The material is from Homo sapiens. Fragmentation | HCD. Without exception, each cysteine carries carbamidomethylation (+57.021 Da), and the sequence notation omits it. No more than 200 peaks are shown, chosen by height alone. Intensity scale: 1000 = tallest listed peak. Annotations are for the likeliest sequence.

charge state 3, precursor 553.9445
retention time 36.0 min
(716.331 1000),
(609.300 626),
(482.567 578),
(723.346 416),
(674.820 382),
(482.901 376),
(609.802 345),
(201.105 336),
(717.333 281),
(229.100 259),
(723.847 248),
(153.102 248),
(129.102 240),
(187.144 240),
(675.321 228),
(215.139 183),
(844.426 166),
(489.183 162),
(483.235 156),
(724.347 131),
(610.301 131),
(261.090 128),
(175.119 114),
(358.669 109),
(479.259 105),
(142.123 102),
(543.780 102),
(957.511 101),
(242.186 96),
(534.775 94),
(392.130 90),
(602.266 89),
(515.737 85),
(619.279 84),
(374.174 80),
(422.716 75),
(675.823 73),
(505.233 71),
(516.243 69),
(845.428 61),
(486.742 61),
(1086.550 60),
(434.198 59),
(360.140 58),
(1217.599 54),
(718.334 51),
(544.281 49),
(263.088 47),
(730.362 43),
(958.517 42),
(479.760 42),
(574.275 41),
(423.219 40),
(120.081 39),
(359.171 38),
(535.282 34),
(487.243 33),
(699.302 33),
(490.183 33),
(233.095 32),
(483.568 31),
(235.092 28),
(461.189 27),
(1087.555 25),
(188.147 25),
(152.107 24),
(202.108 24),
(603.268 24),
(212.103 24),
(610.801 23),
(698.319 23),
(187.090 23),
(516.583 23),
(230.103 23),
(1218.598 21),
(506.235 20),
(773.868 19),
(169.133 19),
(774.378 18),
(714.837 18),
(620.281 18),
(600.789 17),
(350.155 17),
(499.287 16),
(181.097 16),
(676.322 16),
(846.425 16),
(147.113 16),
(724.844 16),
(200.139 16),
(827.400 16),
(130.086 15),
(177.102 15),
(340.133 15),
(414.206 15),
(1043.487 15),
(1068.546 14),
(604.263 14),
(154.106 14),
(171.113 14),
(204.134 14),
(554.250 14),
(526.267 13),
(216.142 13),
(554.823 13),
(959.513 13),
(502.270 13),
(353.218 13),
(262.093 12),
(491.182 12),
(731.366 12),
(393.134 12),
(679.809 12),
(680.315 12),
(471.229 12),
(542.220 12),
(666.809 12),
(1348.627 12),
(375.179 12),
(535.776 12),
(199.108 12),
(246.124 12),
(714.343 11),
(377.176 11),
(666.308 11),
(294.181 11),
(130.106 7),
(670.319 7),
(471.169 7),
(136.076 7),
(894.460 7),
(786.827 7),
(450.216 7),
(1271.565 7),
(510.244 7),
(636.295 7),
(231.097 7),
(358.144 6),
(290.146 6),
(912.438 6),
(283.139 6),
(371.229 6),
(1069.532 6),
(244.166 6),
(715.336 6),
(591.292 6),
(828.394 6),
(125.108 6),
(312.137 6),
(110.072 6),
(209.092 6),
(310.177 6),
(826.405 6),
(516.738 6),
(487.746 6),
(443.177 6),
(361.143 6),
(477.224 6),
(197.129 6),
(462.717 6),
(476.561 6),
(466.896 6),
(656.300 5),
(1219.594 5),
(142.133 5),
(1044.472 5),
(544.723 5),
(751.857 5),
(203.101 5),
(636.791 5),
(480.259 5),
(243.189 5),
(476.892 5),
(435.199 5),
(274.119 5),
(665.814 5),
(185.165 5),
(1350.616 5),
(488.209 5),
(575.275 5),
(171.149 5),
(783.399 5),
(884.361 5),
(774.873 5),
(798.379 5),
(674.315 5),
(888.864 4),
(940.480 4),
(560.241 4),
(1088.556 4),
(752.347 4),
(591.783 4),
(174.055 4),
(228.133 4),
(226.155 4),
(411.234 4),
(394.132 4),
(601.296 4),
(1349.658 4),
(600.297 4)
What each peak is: 171.113 [int. TP-CO]; 175.119 [y1]; 181.097 [int. TP-H2O]; 187.144 [a2]; 188.147 [a2 isotope]; 197.129 [b2-H2O]; 199.108 [int. TP]; 201.105 [int. PM-CO]; 202.108 [int. PM-CO isotope]; 209.092 [y4-NH3++]; 212.103 [int. PN]; 215.139 [b2]; 216.142 [b2 isotope]; 226.155 [int. KP]; 229.100 [int. PM]; 230.103 [int. PM isotope]; 233.095 [int. ME-CO]; 235.092 [int. MM-CO]; 242.186 [int. LK]; 243.189 [int. LK isotope]; 261.090 [int. ME]; 262.093 [int. ME isotope]; 263.088 [int. MM]; 283.139 [int. PNA]; 290.146 [y2]; 294.181 [b3-H2O]; 350.155 [y7-NH3++]; 353.218 [int. ELK-H2O]; 358.669 [y7++]; 359.171 [y7++ isotope]; 360.140 [int. PMM]; 361.143 [int. PMM isotope]; 371.229 [int. ELK]; 374.174 [int. MEL]; 375.179 [int. MEL isotope]; 377.176 [y3]; 392.130 [int. MME]; 393.134 [int. MME isotope]; 411.234 [int. KPNA]; 414.206 [y8-NH3++]; 422.716 [y8++]; 423.219 [y8++ isotope]; 434.198 [y4]; 435.199 [y4 isotope]; 450.216 [y12+++]; 461.189 [int. TPMM]; 479.259 [y9++]; 479.760 [y9++ isotope]; 480.259 [y9++ 2nd isotope]; 482.567 [y13+++]; 482.901 [y13+++ isotope]; 483.235 [y13+++ 2nd isotope]; 483.568 [y13+++ 3rd isotope]; 488.209 [y5-NH3]; 489.183 [int. PMME]; 490.183 [int. PMME isotope]; 491.182 [int. PMME 2nd isotope]; 502.270 [int. MELK]; 505.233 [y5]; 506.235 [y5 isotope]; 534.775 [y10-H2O++]; 542.220 [int. PNAGSD]; 543.780 [y10++]; 544.281 [y10++ isotope]; 574.275 [b5]; 575.275 [b5 isotope]; 600.297 [y11-H2O++]; 600.789 [y11-NH3++]; 601.296 [y11-NH3++ isotope]; 602.266 [int. PMMEL]; 603.268 [int. PMMEL isotope]; 609.300 [y11++]; 609.802 [y11++ isotope]; 610.301 [y11++ 2nd isotope]; 610.801 [y11++ 3rd isotope]; 619.279 [y6]; 620.281 [y6 isotope]; 665.814 [y12-H2O++]; 666.308 [y12-NH3++]; 666.809 [y12-NH3++ isotope]; 674.820 [y12++]; 675.321 [y12++ isotope]; 675.823 [y12++ 2nd isotope]; 676.322 [y12++ 3rd isotope]; 698.319 [y7-H2O]; 699.302 [y7-NH3]; 714.343 [y13-H2O++]; 714.837 [y13-NH3++]; 715.336 [y13-NH3++ isotope]; 716.331 [y7]; 717.333 [y7 isotope]; 718.334 [y7 2nd isotope]; 723.346 [y13++]; 723.847 [y13++ isotope]; 724.347 [y13++ 2nd isotope]; 724.844 [y13++ 3rd isotope]; 730.362 [int. PMMELK]; 731.366 [int. PMMELK isotope]; 773.868 [y14++]; 827.400 [y8-NH3]; 844.426 [y8]; 845.428 [y8 isotope]; 846.425 [y8 2nd isotope]; 940.480 [y9-NH3]; 957.511 [y9]; 958.517 [y9 isotope]; 959.513 [y9 2nd isotope]; 1068.546 [y10-H2O]; 1069.532 [y10-NH3]; 1086.550 [y10]; 1087.555 [y10 isotope]; 1088.556 [y10 2nd isotope]; 1217.599 [y11]; 1218.598 [y11 isotope]; 1219.594 [y11 2nd isotope]; 1348.627 [y12]
Top candidate: ITPMMELKPNAGSDR (0.99)
Mods: none; Molecular formula: C69H118N20O23S2; Backbone bonds with an ion: 14 of 14; Protein match: Ran-specific GTPase-activating protein (RANBP1, P43487); Location: 104-118; Order taken from the database: none